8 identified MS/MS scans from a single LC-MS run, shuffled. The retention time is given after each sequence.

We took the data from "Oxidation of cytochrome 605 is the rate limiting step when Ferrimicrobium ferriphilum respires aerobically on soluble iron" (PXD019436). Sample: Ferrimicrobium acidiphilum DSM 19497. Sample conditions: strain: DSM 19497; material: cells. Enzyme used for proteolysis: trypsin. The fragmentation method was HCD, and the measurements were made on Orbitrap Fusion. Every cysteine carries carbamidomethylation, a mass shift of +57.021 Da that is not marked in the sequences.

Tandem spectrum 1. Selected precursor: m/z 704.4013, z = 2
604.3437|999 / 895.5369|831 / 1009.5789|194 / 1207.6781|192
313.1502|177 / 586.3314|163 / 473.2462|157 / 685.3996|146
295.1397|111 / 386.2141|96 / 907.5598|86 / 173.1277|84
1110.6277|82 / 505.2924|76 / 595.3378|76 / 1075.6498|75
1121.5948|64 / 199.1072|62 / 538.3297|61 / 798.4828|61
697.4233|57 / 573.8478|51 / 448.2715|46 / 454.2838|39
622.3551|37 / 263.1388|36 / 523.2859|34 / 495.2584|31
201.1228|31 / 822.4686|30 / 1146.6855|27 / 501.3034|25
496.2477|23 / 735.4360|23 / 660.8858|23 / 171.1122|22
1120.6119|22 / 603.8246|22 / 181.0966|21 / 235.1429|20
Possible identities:
1. SLPTNPIVLSPGGR: 0.99
Matched peaks:
ion	m/z
int(PT-CO)	171.1122
a2	173.1277
int(PT-H2O)	181.0966
int(PT)	199.1072
b2	201.1228
int(PTN-H2O)	295.1397
int(PTN)	313.1502
y4	386.2141
y9^2	448.2715
y5	473.2462
b5-H2O	495.2584
y10^2	505.2924
int(PTNPI)	523.2859
y6	586.3314
y12-H2O^2	595.3378
y12^2	604.3437
int(PTNPIV)	622.3551
y13^2	660.8858
y7	685.3996
y8	798.4828
b8	822.4686
y9	895.5369
y10	1009.5789
y11	1110.6277
y12	1207.6781
Retention time: 31.3 min

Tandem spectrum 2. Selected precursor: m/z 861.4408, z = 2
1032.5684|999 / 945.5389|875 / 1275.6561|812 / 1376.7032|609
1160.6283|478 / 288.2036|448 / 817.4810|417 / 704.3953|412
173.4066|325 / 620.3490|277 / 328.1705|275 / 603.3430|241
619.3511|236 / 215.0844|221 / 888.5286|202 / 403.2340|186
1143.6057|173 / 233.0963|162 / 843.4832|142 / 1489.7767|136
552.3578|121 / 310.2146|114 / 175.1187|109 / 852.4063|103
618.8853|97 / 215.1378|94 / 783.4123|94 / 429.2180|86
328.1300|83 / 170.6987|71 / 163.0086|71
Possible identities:
1. MTLTDQSGALTTVDLR: 0.99
Matched peaks:
ion	m/z
y1	175.1187
b2-H2O	215.0844
int(TL)	215.1378
b2	233.0963
y2	288.2036
b3-H2O	328.1705
y3	403.2340
b4-H2O	429.2180
y5	603.3430
y6	704.3953
y7	817.4810
y9	945.5389
y10	1032.5684
y11-NH3	1143.6057
y11	1160.6283
y12	1275.6561
y13	1376.7032
y14	1489.7767
Retention time: 33.6 min

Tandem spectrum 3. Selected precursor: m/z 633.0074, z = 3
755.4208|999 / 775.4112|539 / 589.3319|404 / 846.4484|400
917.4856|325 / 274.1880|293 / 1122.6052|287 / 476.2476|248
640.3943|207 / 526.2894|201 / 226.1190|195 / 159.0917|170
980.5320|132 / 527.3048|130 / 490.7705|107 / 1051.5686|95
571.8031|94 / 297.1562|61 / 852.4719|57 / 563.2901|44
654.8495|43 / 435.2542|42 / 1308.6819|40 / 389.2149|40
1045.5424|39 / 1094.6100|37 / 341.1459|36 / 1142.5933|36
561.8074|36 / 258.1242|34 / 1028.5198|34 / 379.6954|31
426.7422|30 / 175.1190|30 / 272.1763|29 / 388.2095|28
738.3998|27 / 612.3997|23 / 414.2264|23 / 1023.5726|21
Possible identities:
1. RAWLLDPQAAWISDVR: 0.99
Matched peaks:
ion	m/z
immonium W	159.0917
y1	175.1190
int(PQ)	226.1190
int(AW)	258.1242
y2	274.1880
int(PQA)	297.1562
int(DPQ)	341.1459
y6-NH3^2	379.6954
y6^2	388.2095
y3	389.2149
b3	414.2264
b7^2	426.7422
y4	476.2476
b8^2	490.7705
b9^2	526.2894
b4	527.3048
b10^2	561.8074
y10-NH3^2	563.2901
y10^2	571.8031
y5	589.3319
a5	612.3997
b5	640.3943
b11^2	654.8495
b6-NH3	738.3998
b6	755.4208
y6	775.4112
y7	846.4484
b7	852.4719
y8	917.4856
b8	980.5320
a9	1023.5726
y9-NH3	1028.5198
y9	1045.5424
b9	1051.5686
a10	1094.6100
b10	1122.6052
y10	1142.5933
b11	1308.6819
Retention time: 42.8 min

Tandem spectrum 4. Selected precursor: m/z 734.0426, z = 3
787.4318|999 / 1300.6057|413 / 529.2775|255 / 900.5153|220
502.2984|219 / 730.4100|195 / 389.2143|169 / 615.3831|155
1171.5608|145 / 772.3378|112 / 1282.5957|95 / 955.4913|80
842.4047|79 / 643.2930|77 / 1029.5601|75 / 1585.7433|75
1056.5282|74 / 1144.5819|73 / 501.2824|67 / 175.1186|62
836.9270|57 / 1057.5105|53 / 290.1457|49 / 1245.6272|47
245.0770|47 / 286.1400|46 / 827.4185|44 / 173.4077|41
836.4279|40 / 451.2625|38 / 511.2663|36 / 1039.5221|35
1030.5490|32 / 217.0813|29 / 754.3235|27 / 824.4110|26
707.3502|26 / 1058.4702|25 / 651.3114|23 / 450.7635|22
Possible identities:
1. VGAGPFPSELTDEIGDLLVDR: 0.99
Matched peaks:
ion	m/z
y1	175.1186
int(SE)	217.0813
int(DE)	245.0770
int(IGD)	286.1400
y2	290.1457
y3	389.2143
y8^2	450.7635
a6	501.2824
y4	502.2984
b6-H2O	511.2663
b6	529.2775
y5	615.3831
int(PSELTD)	643.2930
y6	730.4100
y7	787.4318
y15-H2O^2	827.4185
y15^2	836.4279
y15^2+i	836.9270
b9	842.4047
y8	900.5153
b10	955.4913
y9	1029.5601
b11	1056.5282
y10	1144.5819
b12	1171.5608
y11	1245.6272
b13-H2O	1282.5957
b13	1300.6057
b16	1585.7433
Retention time: 48.6 min

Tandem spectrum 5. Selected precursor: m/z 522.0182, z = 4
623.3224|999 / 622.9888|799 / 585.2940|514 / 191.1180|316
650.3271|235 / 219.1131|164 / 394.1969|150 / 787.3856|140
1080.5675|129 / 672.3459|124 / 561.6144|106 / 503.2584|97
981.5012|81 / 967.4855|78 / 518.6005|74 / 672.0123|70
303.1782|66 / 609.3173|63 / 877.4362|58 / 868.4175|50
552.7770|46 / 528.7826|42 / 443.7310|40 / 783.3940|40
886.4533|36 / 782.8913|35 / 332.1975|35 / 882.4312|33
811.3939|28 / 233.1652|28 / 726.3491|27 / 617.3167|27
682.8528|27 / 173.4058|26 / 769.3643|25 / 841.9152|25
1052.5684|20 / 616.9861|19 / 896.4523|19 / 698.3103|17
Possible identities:
1. AFLAEERPDAVVHFAEQR: 0.99
Matched peaks:
ion	m/z
a2	191.1180
b2	219.1131
y2	303.1782
b3	332.1975
y6^2	394.1969
y7^2	443.7310
y4	503.2584
y13^3	518.6005
y9^2	528.7826
y14^3	561.6144
y15^3	585.2940
y16^3	622.9888
y16^3+i	623.3224
y5	650.3271
y17^3	672.0123
y17^3+i	672.3459
b14-NH3^2	783.3940
y6	787.3856
y14^2	841.9152
y15^2	877.4362
y7	886.4533
Retention time: 31.2 min

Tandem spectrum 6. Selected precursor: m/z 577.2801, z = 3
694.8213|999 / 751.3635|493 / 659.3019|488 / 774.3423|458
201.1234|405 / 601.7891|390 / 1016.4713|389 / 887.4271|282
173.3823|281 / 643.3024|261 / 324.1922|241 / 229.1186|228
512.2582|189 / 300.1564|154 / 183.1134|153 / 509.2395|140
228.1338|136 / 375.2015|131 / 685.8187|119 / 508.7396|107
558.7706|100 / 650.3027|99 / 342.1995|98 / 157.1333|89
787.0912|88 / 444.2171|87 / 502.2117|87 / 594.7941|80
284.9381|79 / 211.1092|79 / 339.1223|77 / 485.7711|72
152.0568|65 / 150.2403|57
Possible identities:
1. EVIADSVELMMHAER: 0.99
Matched peaks:
ion	m/z
a2	201.1234
b2-H2O	211.1092
b2	229.1186
int(IAD)	300.1564
b3-H2O	324.1922
b3	342.1995
y3	375.2015
y7^2	444.2171
y8^2	508.7396
y4	512.2582
y10^2	601.7891
y5	643.3024
y11-H2O^2	650.3027
y11^2	659.3019
y12-H2O^2	685.8187
y12^2	694.8213
y13^2	751.3635
y6	774.3423
y7	887.4271
y8	1016.4713
Retention time: 36.3 min

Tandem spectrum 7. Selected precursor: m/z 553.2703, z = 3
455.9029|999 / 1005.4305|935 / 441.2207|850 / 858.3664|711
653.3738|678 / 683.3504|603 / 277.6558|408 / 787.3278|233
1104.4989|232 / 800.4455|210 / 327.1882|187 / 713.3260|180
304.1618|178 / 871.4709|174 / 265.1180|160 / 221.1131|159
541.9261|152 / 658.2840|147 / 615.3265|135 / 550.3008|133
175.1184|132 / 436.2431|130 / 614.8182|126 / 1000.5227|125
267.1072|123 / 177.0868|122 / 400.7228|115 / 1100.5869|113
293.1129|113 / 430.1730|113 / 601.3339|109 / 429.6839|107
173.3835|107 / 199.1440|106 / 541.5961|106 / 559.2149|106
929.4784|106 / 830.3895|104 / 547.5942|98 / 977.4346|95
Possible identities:
1. YEHEVEAFVLHER: 0.99
Matched peaks:
ion	m/z
y1	175.1184
y3^2	221.1131
a2	265.1180
int(EH)	267.1072
y4^2	277.6558
b2	293.1129
y2	304.1618
y5^2	327.1882
y6^2	400.7228
b7^2	429.6839
b3	430.1730
y7^2	436.2431
y3	441.2207
y11^3	455.9029
prec-NH3^3	547.5942
y9^2	550.3008
b4	559.2149
y10^2	614.8182
y5	653.3738
b5	658.2840
y11^2	683.3504
b6	787.3278
y6	800.4455
b7	858.3664
y7	871.4709
a8	977.4346
y8	1000.5227
b8	1005.4305
b9	1104.4989
Retention time: 28.3 min

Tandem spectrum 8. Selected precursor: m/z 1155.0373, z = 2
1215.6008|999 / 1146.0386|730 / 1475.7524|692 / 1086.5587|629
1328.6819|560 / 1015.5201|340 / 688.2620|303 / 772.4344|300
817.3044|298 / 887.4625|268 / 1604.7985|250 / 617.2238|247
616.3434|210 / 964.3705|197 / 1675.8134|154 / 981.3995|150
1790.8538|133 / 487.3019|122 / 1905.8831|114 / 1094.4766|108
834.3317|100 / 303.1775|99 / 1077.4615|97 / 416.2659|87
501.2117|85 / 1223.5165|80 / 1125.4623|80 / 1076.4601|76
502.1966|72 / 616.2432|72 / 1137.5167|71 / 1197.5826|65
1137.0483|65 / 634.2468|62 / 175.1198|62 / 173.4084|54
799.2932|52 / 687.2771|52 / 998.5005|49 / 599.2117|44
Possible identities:
1. QAGFDDAEFIEAQDGVEALQR: 0.99
Matched peaks:
ion	m/z
y1	175.1198
y2	303.1775
y3	416.2659
y4	487.3019
b5-H2O	501.2117
b5-NH3	502.1966
b6-H2O	616.2432
y5	616.3434
b6-NH3	617.2238
b6	634.2468
b7-H2O	687.2771
b7-NH3	688.2620
y7	772.4344
b8-NH3	817.3044
b8	834.3317
y8	887.4625
b9-NH3	964.3705
b9	981.3995
y9-NH3	998.5005
y9	1015.5201
b10-H2O	1076.4601
b10-NH3	1077.4615
y10	1086.5587
b10	1094.4766
prec-H2O^2	1146.0386
y11-H2O	1197.5826
y11	1215.6008
b11	1223.5165
y12	1328.6819
y13	1475.7524
y14	1604.7985
y15	1675.8134
y16	1790.8538
y17	1905.8831
Retention time: 39.2 min